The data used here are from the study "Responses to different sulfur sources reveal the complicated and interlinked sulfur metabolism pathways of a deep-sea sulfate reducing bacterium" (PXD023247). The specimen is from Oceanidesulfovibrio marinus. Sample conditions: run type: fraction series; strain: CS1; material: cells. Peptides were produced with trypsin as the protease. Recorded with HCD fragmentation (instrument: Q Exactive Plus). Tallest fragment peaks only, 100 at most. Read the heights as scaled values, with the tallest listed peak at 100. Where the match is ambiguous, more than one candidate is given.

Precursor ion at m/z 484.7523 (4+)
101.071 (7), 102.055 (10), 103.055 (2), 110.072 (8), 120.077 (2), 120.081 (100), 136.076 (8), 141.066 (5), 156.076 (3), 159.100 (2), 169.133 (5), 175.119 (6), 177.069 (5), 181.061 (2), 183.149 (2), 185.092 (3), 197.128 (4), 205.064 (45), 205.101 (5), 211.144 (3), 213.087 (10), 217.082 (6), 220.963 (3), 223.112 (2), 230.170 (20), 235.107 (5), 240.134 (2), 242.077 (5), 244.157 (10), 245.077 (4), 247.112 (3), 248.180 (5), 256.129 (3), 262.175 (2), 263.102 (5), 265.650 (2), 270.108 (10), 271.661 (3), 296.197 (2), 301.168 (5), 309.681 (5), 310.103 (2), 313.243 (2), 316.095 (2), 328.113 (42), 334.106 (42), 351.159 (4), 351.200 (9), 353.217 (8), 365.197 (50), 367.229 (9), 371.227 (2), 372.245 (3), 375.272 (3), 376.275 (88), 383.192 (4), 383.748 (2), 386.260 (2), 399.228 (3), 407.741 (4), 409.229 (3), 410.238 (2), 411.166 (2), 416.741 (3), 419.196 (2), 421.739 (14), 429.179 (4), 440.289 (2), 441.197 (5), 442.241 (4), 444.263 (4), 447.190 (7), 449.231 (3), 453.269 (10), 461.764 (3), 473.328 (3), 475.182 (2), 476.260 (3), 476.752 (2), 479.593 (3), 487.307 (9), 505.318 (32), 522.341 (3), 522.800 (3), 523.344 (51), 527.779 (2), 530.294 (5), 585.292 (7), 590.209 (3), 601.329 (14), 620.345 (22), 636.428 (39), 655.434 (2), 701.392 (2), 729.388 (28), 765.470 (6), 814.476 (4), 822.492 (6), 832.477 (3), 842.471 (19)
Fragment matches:
101.07: Imm-Q
102.06: Imm-E
110.07: Imm-H
120.08: Imm-F
136.08: Imm-Y
183.15: int LP-CO
185.09: int PD-CO
211.14: int LP
213.09: int PD
217.08: int DE-CO
230.17: tag ion
235.11: int YA
244.16: y_2-H2O++
245.08: int DE
263.10: int DF
265.65: b_2++
301.17: b_3++
328.11: int PDD
365.20: b_4++
367.23: b_1
376.28: y_1
410.24: int AQLP
421.74: b_5++
441.20: int LPDD
475.18: int PDDF
487.31: y_2-H2O
505.32: y_2
527.78: b_7++
530.29: b_2
585.29: b_8++
590.21: int PDDFD
601.33: b_3
620.35: y_3
701.39: a_4
729.39: b_4
814.48: a_5
842.47: b_5
Potential peptides:
#1 (+229.16)-HYAQLPDDFDEK(+229.16) (prob. 99%)
Modifications: a TMT 6/10/11-plex tag on the N-terminus and a TMT 6/10/11-plex tag on K12; Elemental formula: C82[13C]8H132N18[15N]2O27; Theoretical neutral mass: 1934.9780 Da; Error: +1.1 ppm; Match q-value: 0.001; Protein match: Glycine betaine/L-proline ABC transporter substrate-binding protein ProX (proX, A0A6P1ZF96); Protein positions: 93-104; Organism: Oceanidesulfovibrio marinus; Cleavage: one end was not made by the enzyme; Order taken from the database: P6-D7